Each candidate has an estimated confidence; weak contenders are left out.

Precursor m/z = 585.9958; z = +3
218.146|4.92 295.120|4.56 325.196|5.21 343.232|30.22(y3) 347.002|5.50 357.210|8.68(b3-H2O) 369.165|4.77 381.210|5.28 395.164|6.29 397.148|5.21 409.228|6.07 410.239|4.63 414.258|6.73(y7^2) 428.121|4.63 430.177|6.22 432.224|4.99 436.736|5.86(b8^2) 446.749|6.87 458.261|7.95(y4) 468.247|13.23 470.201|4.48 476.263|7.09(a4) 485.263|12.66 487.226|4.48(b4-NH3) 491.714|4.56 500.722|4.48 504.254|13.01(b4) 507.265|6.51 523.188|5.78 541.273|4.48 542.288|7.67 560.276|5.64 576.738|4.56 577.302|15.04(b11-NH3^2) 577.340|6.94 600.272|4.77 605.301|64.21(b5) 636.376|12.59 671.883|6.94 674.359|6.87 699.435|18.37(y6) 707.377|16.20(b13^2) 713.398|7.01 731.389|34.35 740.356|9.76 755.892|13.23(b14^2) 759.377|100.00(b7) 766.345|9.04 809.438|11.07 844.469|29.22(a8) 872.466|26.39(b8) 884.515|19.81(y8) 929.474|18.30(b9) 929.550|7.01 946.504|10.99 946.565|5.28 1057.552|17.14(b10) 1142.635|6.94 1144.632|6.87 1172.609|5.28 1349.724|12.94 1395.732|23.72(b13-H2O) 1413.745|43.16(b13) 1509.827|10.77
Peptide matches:
  FRAETPGIGQIKDPVK [99%]
Modified residues: none
Chemical formula: C79H130N22O23
Monoisotopic mass: 1754.9679 Da
Error: -1.3 ppm
Intensity explained: 60%
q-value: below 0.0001
Observed mass: 1754.966 Da
Order not shown by the fragments: F1-E4, P6-G7, I11-K12, V15-K16

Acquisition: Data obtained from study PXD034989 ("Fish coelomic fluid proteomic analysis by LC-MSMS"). Protease used: trypsin. MS used: timsTOF Pro.